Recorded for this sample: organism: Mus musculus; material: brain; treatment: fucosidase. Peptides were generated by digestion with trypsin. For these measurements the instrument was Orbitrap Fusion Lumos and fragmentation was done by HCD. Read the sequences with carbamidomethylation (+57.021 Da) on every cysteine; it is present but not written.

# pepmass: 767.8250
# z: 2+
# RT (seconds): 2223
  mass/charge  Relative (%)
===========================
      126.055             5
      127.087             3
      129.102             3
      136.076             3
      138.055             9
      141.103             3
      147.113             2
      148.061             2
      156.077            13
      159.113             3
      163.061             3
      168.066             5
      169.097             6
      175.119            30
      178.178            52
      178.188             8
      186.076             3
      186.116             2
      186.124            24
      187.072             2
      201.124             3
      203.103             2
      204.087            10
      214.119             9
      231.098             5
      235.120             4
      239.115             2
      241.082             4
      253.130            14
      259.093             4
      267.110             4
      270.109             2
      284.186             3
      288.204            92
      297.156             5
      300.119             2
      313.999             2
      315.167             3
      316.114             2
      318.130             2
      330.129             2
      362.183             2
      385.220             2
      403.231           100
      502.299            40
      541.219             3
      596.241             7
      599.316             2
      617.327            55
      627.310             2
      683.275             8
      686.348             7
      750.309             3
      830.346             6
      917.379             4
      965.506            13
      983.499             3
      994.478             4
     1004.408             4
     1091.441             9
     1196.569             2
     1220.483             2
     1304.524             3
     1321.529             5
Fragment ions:
a2 186.124
y2 253.130
y1 156.077
b2 214.119
y11 1091.441
y7 683.275
y6 596.241
y8 830.346
b3-H2O 297.156
y13 1321.529
y2-H2O 235.120
y10 1004.408
y9 917.379
b3 315.167
y12 1220.483
Assignment: NVTESSSFSGGDNPH
How sure: 99%
Monoisotopic mass: 1533.6332 Da; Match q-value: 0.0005; Organism: Mus musculus; Measured neutral mass: 1533.635 Da; Cleavage: one end was not made by the enzyme